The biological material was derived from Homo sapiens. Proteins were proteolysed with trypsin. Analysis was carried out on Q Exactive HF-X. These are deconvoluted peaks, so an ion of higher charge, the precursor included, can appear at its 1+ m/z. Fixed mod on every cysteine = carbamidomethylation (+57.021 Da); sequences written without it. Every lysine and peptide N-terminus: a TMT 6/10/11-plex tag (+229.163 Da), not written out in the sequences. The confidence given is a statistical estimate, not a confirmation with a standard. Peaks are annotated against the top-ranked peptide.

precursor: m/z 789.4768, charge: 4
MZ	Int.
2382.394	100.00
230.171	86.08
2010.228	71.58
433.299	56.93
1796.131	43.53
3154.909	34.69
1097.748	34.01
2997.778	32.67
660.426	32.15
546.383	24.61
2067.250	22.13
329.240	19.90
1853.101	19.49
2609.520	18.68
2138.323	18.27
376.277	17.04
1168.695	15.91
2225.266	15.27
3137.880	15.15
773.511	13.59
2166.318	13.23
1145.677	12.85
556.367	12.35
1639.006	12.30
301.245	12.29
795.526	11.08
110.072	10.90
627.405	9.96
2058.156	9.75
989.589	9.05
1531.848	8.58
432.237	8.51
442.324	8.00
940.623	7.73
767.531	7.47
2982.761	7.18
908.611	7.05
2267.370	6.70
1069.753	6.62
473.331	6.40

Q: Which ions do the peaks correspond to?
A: b16 2382.394 | intact tag 230.171 | b12 2010.228 | y2 433.299 | b10 1796.131 | parent 3154.909 | b6 1097.748 | y4 660.426 | y3 546.383 | b13 2067.250 | b1 329.240 | b18 2609.520 | a14 2138.323 | y1 376.277 | y5 773.511 | b14 2166.318 | y9 1145.677 | b3 556.367 | a1 301.245 | b4 627.405 | y15 2058.156 | y7 989.589 | b2 442.324 | b15 2267.370 | a6 1069.753

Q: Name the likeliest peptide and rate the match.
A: VLNALKPEKDVDGVTDINLGK, probability 99%

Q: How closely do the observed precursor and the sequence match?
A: The error is -0.1 ppm relative to the theoretical m/z of 789.4769.

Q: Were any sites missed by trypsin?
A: Count: 1. Location: after K9.

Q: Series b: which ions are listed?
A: b1, b2, b3, b4, b6, b10, b12, b13, b14, b15, b16 and b18.

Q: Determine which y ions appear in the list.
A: y1, y2, y3, y4, y5, y7, y9 and y15.